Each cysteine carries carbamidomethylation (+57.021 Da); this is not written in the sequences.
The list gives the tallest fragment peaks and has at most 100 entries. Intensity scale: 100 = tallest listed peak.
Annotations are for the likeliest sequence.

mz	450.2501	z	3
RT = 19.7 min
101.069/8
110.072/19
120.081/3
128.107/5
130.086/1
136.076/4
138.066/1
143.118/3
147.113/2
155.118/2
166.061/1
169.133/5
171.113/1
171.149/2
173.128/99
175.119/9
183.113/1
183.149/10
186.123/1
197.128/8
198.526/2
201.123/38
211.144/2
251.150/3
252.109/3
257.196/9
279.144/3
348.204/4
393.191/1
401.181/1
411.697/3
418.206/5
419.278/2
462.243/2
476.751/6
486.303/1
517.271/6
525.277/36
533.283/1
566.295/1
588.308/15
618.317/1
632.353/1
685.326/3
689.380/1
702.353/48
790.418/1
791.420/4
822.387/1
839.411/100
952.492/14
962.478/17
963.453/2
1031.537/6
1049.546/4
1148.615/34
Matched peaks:
175.119  y1 +R
418.206  y3 +NE
517.271  y4 +V
588.308  y5 +A
702.353  y6 +N
839.411  y7 +H
952.492  y8 +I
476.751  y8++
1049.546  y9 +P
525.277  y9++
1148.615  y10 +V
201.123  b2 +TV
401.181  y3-NH3
685.326  y6-NH3
822.387  y7-NH3
411.697  y7-NH3++
1031.537  y9-H2O
566.295  y10-NH3++
183.113  b2-H2O
173.128  a2
143.118  internal-AV-CO
169.133  internal-VP-CO
171.113  internal-AV
183.149  internal-PI-CO
197.128  internal-VP
211.144  internal-PI
251.150  internal-IH
252.109  internal-HN
348.204  internal-PIH
462.243  internal-PIHN
533.283  internal-PIHNA
632.353  internal-PIHNAV
110.072  imm. H
Best hit: TVVPIHNAVNER
Probability: 99%
PTMs: none; Calculated monoisotopic mass: 1347.7259 Da; Precursor mass error: +1.9 ppm; Share of listed intensity explained: 87%; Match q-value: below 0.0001; Protein: Holocytochrome c-type synthase (SMACR_03609, A0A8S9A7I8); Residues: 192-203; Organism: Sordaria macrospora; Observed mass: 1347.728 Da; Stretches of unproven order: T1-V2, N10-E11

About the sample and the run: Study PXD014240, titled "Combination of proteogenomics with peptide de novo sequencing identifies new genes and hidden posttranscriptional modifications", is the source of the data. Species sampled: Sordaria macrospora. Sample details: strain: R19027 (wild type); genotype: wild type; genome: PRJNA391581; material: mycelium; time: 7 days; medium: BMM liquid medium; method: trypsin digestion, pH 8. Proteins were digested with trypsin.